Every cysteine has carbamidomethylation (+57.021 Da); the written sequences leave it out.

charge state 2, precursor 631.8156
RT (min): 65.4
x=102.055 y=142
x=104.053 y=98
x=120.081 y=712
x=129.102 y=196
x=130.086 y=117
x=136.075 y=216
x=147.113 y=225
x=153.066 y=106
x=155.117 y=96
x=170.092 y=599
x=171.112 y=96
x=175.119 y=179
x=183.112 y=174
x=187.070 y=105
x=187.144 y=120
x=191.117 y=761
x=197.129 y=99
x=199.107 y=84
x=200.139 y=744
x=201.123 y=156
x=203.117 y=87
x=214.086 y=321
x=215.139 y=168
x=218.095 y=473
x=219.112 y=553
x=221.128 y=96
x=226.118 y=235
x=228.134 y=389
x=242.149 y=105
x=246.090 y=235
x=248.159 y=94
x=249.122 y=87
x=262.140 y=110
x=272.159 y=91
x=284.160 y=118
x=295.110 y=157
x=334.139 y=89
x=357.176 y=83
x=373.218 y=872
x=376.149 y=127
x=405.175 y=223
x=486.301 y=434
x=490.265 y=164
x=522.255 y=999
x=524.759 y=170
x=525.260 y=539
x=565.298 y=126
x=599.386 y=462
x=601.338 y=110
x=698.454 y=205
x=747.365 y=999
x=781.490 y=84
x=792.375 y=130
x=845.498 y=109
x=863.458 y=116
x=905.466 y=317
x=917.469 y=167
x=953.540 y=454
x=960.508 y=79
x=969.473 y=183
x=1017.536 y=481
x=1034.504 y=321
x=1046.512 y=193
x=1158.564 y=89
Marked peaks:
| m/z | ion |
|---|---|
| 175.119 | y1+ +R |
| 373.218 | y3+ +PT |
| 486.301 | y4+ +L |
| 599.386 | y5+ +L |
| 698.454 | y6+ +V |
| 960.508 | y8+ +DM(+15.99) |
| 1017.536 | y9+ +G |
| 246.090 | b2+ +NM |
| 781.490 | y7-CH4SO+ |
| 953.540 | y9-CH4SO+ |
| 218.095 | a2+ |
| 104.053 | immonium M |
Possible identities:
1. NMGDM(+15.99)VLLPTR - secure, 99%
Explained intensity: 24%
Observed mass: 1261.617 Da
Residues whose order the peaks leave open: N1-M2, D4-M5, P9-T10
Likely also present: AFEGIPQPYDK (2+, m/z 632.81): y1+ 147.113, b2+ 219.112, y2+ 262.140, b4+ 405.175, y4+ 522.255, y6+ 747.365, y8+ 917.469, y9+ 1046.512

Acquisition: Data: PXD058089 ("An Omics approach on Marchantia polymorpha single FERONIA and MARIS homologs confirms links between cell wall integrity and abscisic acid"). The sample under study is from Marchantia polymorpha. Experimental condition: run type: fraction series; material: thallus with rhizoids; pooled conditions: Tak-1, Tak-2, Mpfer-1, Mpmri-1; extract: strong cation exchange fractionation; fraction: SCX fraction 5. Digestion protease: trypsin. The measurements used Q Exactive Plus as the mass spectrometer and HCD for fragmentation.